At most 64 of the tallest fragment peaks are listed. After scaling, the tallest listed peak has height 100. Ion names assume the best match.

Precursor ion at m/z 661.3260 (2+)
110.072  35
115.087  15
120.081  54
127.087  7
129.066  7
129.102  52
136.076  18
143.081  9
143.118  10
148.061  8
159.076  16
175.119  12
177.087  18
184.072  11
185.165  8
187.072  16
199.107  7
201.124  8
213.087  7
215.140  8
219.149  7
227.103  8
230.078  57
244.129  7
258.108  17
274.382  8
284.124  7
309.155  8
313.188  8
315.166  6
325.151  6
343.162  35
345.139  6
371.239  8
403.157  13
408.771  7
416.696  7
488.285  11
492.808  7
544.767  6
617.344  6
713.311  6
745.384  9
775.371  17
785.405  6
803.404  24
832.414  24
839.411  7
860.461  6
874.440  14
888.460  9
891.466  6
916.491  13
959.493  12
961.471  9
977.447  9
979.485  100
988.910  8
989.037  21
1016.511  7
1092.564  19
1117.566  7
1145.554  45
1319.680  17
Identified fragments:
- y2, 177.09
- y8, 832.41
- y9, 979.49
- y10, 1092.56
- b2, 230.08
- b3, 343.16
- b6, 775.37
- b7, 888.46
- b8, 959.49
- b9, 1016.51
- b10, 1145.55
- y2-H2O, 159.08
- y4-H2O, 345.14
- y9-H2O, 961.47
- b3-H2O, 325.15
- a3, 315.17
- a7, 860.46
- a10, 1117.57
- int. AG, 129.07
- int. GE, 187.07
- int. AGE, 258.11
- imm F, 120.08
Interpretation: NDIFERIAGEAS
Match confidence: very strong
Molecular formula: C56H88N16O21; Theoretical neutral mass: 1320.6310 Da; Precursor error: +4.9 ppm; Cleavages seen: 8 of 11; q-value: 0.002; Measured neutral mass: 1320.637 Da

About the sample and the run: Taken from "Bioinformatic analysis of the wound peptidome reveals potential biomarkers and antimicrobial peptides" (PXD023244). The sample derives from Homo sapiens. Conditions of this sample: material: wound fluid; method: Q Exactive HF-X, label free, data-dependent acquisition. No protease digestion was performed before the peptides were measured.